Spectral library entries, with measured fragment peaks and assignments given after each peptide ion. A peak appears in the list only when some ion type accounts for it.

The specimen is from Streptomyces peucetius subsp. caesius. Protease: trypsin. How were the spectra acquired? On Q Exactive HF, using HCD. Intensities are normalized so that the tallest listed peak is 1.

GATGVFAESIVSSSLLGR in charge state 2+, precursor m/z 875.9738
1) 1365.740 (1.000) = y13
2) 1018.591 (0.777) = y10
3) 818.474 (0.685) = y8
4) 1218.670 (0.680) = y12
5) 1147.631 (0.582) = y11
6) 719.407 (0.461) = y7
7) 269.125 (0.377) = b4-H2O
8) 931.555 (0.292) = y9
9) 358.208 (0.253) = a5
10) 175.120 (0.214) = y1
11) 287.134 (0.212) = b4
12) 386.203 (0.206) = b5
13) 368.193 (0.174) = b5-H2O
14) 232.141 (0.156) = y2
15) 212.103 (0.129) = b3-H2O
16) 632.371 (0.128) = y6
17) 515.264 (0.126) = b6-H2O
18) 545.341 (0.126) = y5
19) 230.114 (0.109) = b3
20) 345.225 (0.107) = y3
21) 586.297 (0.105) = b7-H2O
22) 258.145 (0.103) = internal-TGV
23) 1521.838 (0.089) = y15
24) 185.165 (0.087) = internal-IV-CO
25) 213.160 (0.083) = internal-IV
26) 219.112 (0.082) = internal-FA
27) 159.077 (0.081) = internal-TG
28) 1129.614 (0.073) = y11-H2O
29) 604.313 (0.071) = b7
30) 1348.705 (0.069) = y13-NH3
31) 458.311 (0.068) = y4
32) 240.135 (0.068) = internal-TGV-H2O
33) 304.164 (0.060) = internal-GVF
Confidence in the match: high, 99%

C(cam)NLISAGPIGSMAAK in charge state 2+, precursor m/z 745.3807
1) 275.081 (1.000) = b2
2) 388.165 (0.807) = b3
3) 989.510 (0.475) = y11
4) 831.440 (0.277) = y9
5) 1102.591 (0.194) = y12
6) 564.282 (0.175) = y6
7) 360.170 (0.155) = a3
8) 129.103 (0.151) = y1-H2O
9) 774.417 (0.142) = y8
10) 258.054 (0.132) = b2-NH3
11) 902.478 (0.130) = y10
12) 133.043 (0.125) = a1
13) 420.226 (0.087) = y4
14) 371.139 (0.076) = b3-NH3
15) 218.150 (0.065) = y2
16) 200.140 (0.061) = y2-H2O
17) 147.113 (0.061) = y1
18) 289.187 (0.059) = y3
19) 507.260 (0.057) = y5
20) 370.154 (0.048) = b3-H2O
21) 228.135 (0.043) = internal-NL
22) 257.071 (0.043) = b2-H2O
23) 473.253 (0.039) = a4
24) 268.166 (0.037) = internal-GPI
25) 971.499 (0.036) = y11-H2O
26) 155.082 (0.036) = internal-GP
27) 1215.679 (0.036) = y13
28) 130.087 (0.034) = y1-NH3
29) 216.098 (0.031) = internal-SAG
30) 341.220 (0.031) = internal-NLI
31) 501.250 (0.030) = b4
32) 557.273 (0.029) = internal-PIGSMA
33) 226.119 (0.029) = internal-AGP
34) 247.087 (0.028) = a2
35) 201.124 (0.027) = y2-NH3
Confidence in the match: high, 99%

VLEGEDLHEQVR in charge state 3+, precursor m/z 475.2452
1) 185.165 (1.000) = a2
2) 668.348 (0.580) = y5
3) 175.119 (0.524) = y1
4) 531.285 (0.508) = y4
5) 541.767 (0.386) = y9(2+)
6) 334.679 (0.385) = y5(2+)
7) 597.282 (0.360) = y10-H2O(2+)
8) 110.072 (0.328) = immonium H
9) 213.160 (0.293) = b2
10) 402.247 (0.207) = y3
11) 896.457 (0.204) = y7
12) 781.428 (0.173) = y6
13) 215.140 (0.159) = internal-LE-CO
14) 1082.520 (0.150) = y9
15) 302.098 (0.145) = internal-GED
16) 606.286 (0.124) = y10(2+)
17) 391.222 (0.117) = y6(2+)
18) 102.056 (0.107) = immonium E
19) 169.062 (0.092) = internal-EG-H2O
20) 159.078 (0.084) = internal-EG-CO
21) 187.071 (0.083) = internal-EG
22) 243.134 (0.075) = internal-LE
23) 448.736 (0.070) = y7(2+)
24) 245.077 (0.066) = internal-ED
25) 431.142 (0.065) = internal-EGED
Confidence in the match: high, 99%

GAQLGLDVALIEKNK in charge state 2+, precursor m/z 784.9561
1) 257.125 (1.000) = b3
2) 1199.701 (0.659) = y11
3) 129.066 (0.461) = b2
4) 129.103 (0.437) = y1-H2O
5) 518.294 (0.328) = y4
6) 1029.595 (0.308) = y9
7) 261.156 (0.266) = y2
8) 815.501 (0.254) = y7
9) 1312.789 (0.225) = y12
10) 286.140 (0.213) = internal-GLD
11) 914.569 (0.207) = y8
12) 389.252 (0.196) = y3
13) 399.224 (0.186) = internal-LGLD
14) 631.380 (0.173) = y5
15) 744.466 (0.155) = y6
16) 1142.681 (0.155) = y10
17) 500.281 (0.126) = y4-H2O
18) 200.103 (0.119) = internal-AQ
19) 214.155 (0.115) = internal-QL-CO
20) 299.173 (0.109) = internal-QLG
21) 371.233 (0.103) = internal-IEK
22) 370.208 (0.103) = b4
23) 427.227 (0.102) = b5
24) 712.421 (0.101) = y13-NH3(2+)
25) 185.129 (0.089) = internal-AL
26) 229.133 (0.087) = a3
27) 342.214 (0.077) = a4
28) 157.134 (0.077) = internal-AL-CO
29) 147.113 (0.075) = y1
30) 242.149 (0.073) = internal-QL
31) 171.113 (0.068) = internal-LG
32) 501.269 (0.063) = y4-NH3
33) 284.197 (0.063) = internal-LGL
34) 143.118 (0.058) = internal-LG-CO
Confidence in the match: high, 99%